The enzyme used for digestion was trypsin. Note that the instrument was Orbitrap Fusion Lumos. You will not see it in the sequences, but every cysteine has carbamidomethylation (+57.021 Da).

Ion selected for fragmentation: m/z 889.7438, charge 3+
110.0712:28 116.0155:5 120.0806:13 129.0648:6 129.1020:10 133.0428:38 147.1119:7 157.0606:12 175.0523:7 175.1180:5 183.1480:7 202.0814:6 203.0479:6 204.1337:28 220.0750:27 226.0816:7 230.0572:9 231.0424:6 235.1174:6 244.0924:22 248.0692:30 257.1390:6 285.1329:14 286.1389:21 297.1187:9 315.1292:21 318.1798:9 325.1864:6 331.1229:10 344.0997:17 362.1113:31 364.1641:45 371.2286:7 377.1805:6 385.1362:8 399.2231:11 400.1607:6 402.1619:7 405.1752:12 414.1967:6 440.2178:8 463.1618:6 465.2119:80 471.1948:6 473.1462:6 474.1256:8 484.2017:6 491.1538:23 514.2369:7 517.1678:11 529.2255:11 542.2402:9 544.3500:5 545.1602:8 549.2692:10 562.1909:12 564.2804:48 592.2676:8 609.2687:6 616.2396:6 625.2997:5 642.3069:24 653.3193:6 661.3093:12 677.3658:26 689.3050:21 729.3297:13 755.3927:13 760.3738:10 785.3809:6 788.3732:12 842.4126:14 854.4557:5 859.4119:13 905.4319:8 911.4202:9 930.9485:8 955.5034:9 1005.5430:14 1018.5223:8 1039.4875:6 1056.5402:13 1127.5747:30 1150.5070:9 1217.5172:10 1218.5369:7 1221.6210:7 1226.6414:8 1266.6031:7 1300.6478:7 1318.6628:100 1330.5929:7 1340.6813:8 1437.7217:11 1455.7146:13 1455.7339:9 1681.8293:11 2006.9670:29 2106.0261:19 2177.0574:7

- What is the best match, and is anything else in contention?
  CSNEAVFAADFHPTDTNIIVTCGK (confidence 99%)

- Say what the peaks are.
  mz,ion
110.0712,imm. H
120.0806,imm. F
129.1020,y1-H2O
133.0428,a1
147.1119,y1
202.0814,int(SN)
204.1337,y2
220.0750,a2
226.0816,int(NE-H2O)
230.0572,b2-H2O
235.1174,int(HP)
244.0924,int(NE)
248.0692,b2
257.1390,int(FH-CO)
285.1329,int(FH)
297.1187,int(NEA-H2O)
315.1292,int(NEA)
318.1798,int(AVF)
331.1229,int(SNE)
344.0997,b3-H2O
362.1113,b3
364.1641,y3
400.1607,int(DFH)
402.1619,int(SNEA)
405.1752,int(FAAD)
414.1967,int(NEAV)
463.1618,a4
465.2119,y4
471.1948,int(ADFH)
473.1462,b4-H2O
474.1256,b4-NH3
491.1538,b4
529.2255,int(PTDTN)
545.1602,b5-NH3
562.1909,b5
564.2804,y5
642.3069,int(PTDTNI)
677.3658,y6
859.4119,y15++
1005.5430,y9
1221.6210,y11
1300.6478,y12-H2O
1318.6628,y12
1437.7217,y13-H2O
1455.7339,y13
2006.9670,y18
2106.0261,y19
2177.0574,y20

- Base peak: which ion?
  Identity of m/z 1318.6628: y12 - the last 12 residues (PTDTNIIVTCGK), charge 1+.

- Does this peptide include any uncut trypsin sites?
  None.

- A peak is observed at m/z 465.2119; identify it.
  The ion y4 gives the peak at m/z 465.2119; it corresponds to the last 4 residues (TCGK), charge 1+.